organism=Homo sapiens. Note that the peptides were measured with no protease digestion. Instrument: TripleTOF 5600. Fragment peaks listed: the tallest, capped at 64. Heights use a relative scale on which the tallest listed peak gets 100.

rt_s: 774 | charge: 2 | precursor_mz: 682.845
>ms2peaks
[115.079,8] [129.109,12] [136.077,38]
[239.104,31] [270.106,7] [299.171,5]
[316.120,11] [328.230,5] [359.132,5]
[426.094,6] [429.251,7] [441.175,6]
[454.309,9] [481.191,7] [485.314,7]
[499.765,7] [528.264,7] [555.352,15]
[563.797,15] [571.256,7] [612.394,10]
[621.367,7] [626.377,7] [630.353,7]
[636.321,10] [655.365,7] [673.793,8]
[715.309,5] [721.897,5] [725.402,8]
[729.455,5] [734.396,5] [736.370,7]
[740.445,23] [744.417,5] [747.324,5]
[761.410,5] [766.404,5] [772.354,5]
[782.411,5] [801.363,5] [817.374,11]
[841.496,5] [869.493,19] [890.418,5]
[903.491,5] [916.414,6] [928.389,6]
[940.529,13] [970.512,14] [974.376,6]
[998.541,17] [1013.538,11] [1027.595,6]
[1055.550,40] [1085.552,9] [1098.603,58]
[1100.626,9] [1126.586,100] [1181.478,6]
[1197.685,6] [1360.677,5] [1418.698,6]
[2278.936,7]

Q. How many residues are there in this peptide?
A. Residues: 13.

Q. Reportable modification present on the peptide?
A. No.

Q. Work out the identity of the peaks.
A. y2 at 239.104 | b4 at 454.309 | b5 at 555.352 | b6 at 612.394 | b7 at 740.445 | b8 at 869.493 | b9 at 998.541 | b9^2+ at 499.765 | b10 at 1055.550 | b10^2+ at 528.264 | b11 at 1126.586 | b11^2+ at 563.797 | b12-H2O^2+ at 636.321 | a8 at 841.496 | a11 at 1098.603 | internal-EEG at 316.120 | imm(Y) at 136.077

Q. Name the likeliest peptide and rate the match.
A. ARIITGQEEGAYG
ID confidence: 99%